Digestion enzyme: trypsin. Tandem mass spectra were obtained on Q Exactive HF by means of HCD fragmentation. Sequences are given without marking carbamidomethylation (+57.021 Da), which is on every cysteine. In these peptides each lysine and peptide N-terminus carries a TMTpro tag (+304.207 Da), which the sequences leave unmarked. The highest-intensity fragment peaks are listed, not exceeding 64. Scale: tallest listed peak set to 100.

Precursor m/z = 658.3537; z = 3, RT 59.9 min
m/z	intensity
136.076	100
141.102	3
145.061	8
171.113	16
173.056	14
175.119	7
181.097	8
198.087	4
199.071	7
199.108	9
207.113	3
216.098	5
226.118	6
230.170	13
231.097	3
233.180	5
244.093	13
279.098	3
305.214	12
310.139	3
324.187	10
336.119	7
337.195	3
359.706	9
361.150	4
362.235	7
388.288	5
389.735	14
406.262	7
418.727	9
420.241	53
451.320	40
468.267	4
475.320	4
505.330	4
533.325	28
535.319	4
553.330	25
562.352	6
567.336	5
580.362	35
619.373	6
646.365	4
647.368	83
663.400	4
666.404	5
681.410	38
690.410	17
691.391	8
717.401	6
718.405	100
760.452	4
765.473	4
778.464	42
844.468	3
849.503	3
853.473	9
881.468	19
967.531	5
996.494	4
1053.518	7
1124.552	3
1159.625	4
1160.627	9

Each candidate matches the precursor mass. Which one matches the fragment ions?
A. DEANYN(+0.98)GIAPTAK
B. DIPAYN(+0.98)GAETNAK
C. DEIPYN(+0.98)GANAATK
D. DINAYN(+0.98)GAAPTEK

The answer is DINAYN(+0.98)GAAPTEK, option D. Ion types: b and y; matched: 2 for A, 3 for B, 2 for C and 14 for D.

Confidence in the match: 99%
Peaks accounted for: [(451.32, "y1"), (580.36, "y2"), (681.41, "y3"), (778.46, "y4"), (389.74, "y4++"), (849.50, "y5"), (420.24, "b1"), (533.33, "b2"), (647.37, "b3"), (718.41, "b4"), (881.47, "b5"), (996.49, "b6"), (1053.52, "b7"), (1124.55, "b8"), (562.35, "y2-H2O"), (663.40, "y3-H2O"), (760.45, "y4-H2O"), (505.33, "a2"), (619.37, "a3"), (690.41, "a4"), (853.47, "a5"), (145.06, "int. N(+0.98)G-CO"), (171.11, "int. PT-CO"), (173.06, "int. N(+0.98)G"), (181.10, "int. PT-H2O"), (199.11, "int. PT"), (231.10, "int. TE"), (244.09, "int. N(+0.98)GA"), (279.10, "int. YN(+0.98)"), (336.12, "int. YN(+0.98)G"), (136.08, "imm. Y"), (305.21, "tag ion")]